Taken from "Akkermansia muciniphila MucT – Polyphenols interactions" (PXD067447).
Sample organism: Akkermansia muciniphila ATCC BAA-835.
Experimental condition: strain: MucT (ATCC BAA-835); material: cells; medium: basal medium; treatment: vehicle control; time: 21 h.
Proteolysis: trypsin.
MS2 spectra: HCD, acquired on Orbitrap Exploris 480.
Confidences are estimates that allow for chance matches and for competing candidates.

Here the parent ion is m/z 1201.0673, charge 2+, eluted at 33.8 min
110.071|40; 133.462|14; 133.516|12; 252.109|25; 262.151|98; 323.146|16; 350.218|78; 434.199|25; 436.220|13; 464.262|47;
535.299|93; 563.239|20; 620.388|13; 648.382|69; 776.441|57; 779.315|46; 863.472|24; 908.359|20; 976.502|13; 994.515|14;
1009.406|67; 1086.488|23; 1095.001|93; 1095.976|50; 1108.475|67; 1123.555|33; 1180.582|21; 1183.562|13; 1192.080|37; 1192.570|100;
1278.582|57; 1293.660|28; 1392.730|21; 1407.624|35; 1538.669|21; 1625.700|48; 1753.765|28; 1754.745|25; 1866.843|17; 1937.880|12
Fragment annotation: y2 262.151 | y4 434.199 | y5 563.239 | y7 779.315 | y8 908.359 | y9 1009.406 | y10 1108.475 | y12 1278.582 | y13 1407.624 | y14 1538.669 | y15 1625.700 | y16 1753.765 | y17 1866.843 | y18 1937.880 | y20++ 1095.001 | b3 350.218 | b4 464.262 | b5 535.299 | b6 648.382 | b7 776.441 | b8 863.472 | b9 994.515 | b10 1123.555 | b11 1180.582 | b12 1293.660 | b13 1392.730 | y20-NH3++ 1086.488 | b9-H2O 976.502 | a6 620.388 | internal HN 252.109 | internal HNA 323.146 | imm H 110.071
Candidates, best first:
* LVHNALQSMEGIVTESEEGDSR: 99%
Calculated mass: 2400.1227 Da
Backbone bonds with an ion: 17 of 21
Source protein: KH domain-containing protein (CXT95_09190, A0A2N8HZ16)
Residues: 119-140
Organism: Akkermansia muciniphila